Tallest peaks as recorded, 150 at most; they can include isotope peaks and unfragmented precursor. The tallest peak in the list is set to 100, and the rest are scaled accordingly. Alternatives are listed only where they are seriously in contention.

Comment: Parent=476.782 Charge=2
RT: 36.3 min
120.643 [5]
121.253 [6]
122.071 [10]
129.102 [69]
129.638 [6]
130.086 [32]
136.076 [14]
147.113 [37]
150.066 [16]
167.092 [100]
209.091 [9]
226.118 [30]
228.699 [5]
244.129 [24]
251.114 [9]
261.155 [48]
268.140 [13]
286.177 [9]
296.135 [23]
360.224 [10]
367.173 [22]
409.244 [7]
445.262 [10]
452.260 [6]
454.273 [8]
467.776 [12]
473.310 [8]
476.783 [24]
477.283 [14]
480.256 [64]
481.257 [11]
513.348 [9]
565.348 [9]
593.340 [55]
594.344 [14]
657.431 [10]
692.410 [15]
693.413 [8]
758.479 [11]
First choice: [Carbamidomethyl]-HTALLVNK
Confidence: 0.75
Also possible: H[Carbamidomethyl]TALLVNK 0.15
Matched peaks under the best match:
mz,ion
129.102,y1-H2O
130.086,y1-NH3
147.113,y1
167.092,a1
244.129,y2-NH3
261.155,y2
268.140,a2
286.177,internal TAL
296.135,b2
360.224,y3
367.173,b3
452.260,a4
467.776,precursor-H2O^2+
473.310,y4
476.783,precursor^2+
477.283,precursor^2+ M+1
480.256,b4
481.257,b4 M+1
565.348,a5
593.340,b5
594.344,b5 M+1
657.431,y6
692.410,b6
693.413,b6 M+1
758.479,y7

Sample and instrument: enzyme=trypsin. Fragment spectra were generated by HCD and measured on Orbitrap Exploris 480.